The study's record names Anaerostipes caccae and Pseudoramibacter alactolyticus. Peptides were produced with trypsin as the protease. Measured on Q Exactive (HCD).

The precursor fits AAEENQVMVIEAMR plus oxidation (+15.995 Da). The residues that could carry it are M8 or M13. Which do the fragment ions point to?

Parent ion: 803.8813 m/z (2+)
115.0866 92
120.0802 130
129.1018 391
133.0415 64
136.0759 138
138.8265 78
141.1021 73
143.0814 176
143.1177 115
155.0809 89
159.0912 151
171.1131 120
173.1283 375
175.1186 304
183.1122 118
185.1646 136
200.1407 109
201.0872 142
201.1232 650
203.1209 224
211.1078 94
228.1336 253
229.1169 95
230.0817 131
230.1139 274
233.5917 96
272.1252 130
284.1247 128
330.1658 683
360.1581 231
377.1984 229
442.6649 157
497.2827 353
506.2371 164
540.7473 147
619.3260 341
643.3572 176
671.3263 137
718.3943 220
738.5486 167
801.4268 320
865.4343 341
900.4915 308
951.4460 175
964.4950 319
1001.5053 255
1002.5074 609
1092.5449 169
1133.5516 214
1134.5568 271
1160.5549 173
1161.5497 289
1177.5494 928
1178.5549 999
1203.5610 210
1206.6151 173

y3 at 377.1984, y5 at 619.3260 and y6 at 718.3943 will fit M8 but will not fit M13. Site = M8; peptide = AAEENQVM(+15.99)VIEAMR.

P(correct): 0.99
What each peak is:
115.0866 a2
143.0814 b2
175.1186 y1
272.1252 b3
377.1984 y3
506.2371 y4
619.3260 y5
718.3943 y6
801.4268 y7-64
865.4343 y7
964.4950 y8
1092.5449 y9
1206.6151 y10